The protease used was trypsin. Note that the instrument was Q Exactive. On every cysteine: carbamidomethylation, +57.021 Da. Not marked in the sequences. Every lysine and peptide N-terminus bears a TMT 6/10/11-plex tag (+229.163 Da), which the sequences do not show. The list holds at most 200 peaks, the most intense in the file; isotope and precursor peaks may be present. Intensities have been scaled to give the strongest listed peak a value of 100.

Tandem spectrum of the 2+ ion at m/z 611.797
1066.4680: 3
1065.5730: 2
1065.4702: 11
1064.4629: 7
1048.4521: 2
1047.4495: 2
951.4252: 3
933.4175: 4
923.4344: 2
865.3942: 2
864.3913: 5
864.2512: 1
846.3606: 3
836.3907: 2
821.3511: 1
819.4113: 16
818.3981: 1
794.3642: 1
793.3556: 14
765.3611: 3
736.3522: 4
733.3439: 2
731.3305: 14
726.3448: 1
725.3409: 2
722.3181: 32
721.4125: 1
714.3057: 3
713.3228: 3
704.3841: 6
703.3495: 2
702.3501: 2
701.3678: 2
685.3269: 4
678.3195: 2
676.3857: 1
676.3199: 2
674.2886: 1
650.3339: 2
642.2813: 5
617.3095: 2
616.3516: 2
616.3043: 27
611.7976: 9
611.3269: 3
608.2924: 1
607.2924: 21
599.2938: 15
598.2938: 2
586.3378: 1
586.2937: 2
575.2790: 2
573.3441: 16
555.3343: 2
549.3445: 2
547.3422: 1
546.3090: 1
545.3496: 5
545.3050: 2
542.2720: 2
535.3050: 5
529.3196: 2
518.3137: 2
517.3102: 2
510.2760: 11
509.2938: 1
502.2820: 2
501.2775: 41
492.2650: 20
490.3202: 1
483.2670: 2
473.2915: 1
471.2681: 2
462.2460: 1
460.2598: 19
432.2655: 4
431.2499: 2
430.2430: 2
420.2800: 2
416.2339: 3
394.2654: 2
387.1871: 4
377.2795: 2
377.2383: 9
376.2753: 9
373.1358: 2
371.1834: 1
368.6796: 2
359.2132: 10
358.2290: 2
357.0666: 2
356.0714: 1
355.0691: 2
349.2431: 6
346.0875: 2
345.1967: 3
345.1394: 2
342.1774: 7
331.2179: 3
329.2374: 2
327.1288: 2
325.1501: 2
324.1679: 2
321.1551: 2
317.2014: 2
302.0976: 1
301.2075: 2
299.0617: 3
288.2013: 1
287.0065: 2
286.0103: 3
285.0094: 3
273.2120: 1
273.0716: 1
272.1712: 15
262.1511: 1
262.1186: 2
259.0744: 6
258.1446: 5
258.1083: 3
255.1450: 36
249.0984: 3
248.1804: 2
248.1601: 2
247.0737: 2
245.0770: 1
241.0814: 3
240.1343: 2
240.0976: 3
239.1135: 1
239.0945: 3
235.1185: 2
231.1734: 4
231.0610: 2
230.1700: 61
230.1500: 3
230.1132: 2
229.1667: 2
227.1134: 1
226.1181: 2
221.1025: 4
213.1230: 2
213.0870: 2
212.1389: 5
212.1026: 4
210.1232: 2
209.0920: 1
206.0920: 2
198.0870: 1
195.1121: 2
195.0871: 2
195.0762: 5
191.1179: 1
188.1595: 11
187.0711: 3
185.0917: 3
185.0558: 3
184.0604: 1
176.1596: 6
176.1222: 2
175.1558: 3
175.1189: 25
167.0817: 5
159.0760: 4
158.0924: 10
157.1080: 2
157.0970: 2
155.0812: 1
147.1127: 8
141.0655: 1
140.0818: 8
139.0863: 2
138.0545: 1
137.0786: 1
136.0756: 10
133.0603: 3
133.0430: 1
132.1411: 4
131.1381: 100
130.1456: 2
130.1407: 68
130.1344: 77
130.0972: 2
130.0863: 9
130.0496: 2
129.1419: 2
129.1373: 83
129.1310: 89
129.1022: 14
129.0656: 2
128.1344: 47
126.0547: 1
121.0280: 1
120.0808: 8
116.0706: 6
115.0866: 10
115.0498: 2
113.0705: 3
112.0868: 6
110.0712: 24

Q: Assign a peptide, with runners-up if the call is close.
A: FDN[+0.9840]DAASPR
Probability: 0.99

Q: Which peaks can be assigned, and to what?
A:
immonium R-NH3: 112.0868
immonium F: 120.0808
tag reporter: 128.1344
tag reporter: 129.1310
tag reporter: 129.1373
tag reporter: 129.1419
tag reporter: 130.1344
tag reporter: 130.1407
tag reporter: 130.1456
tag reporter: 131.1381
tag reporter M+1: 132.1411
internal AS-H2O: 141.0655
internal SP-CO: 157.0970
y1-H2O: 157.1080
y1-NH3: 158.0924
internal AS: 159.0760
internal SP-H2O: 167.0817
y1: 175.1189
y1 M+1: 176.1222
internal SP: 185.0917
internal DA: 187.0711
internal AAS-H2O: 212.1026
internal AAS: 230.1132
cleaved tag: 230.1700
internal DN[+0.9840]: 231.0610
cleaved tag M+1: 231.1734
y2-NH3: 255.1450
internal DAA: 258.1083
y2: 272.1712
internal N[+0.9840]DA: 302.0976
y3-NH3: 342.1774
internal DAAS: 345.1394
internal DN[+0.9840]D: 346.0875
a1: 349.2431
internal N[+0.9840]DAA: 373.1358
b1: 377.2383
y4: 430.2430
y5-H2O: 483.2670
b2: 492.2650
y5: 501.2775
y5 M+1: 502.2820
y6-H2O: 598.2938
b3: 607.2924
b3 M+1: 608.2924
p(2+): 611.7976
y6: 616.3043
y6 M+1: 617.3095
y7-H2O: 713.3228
y7-NH3: 714.3057
b4: 722.3181
y7: 731.3305
a5: 765.3611
b5: 793.3556
b5 M+1: 794.3642
y8: 846.3606
b6: 864.3913
b6 M+1: 865.3942
a7: 923.4344
b7-H2O: 933.4175
b7: 951.4252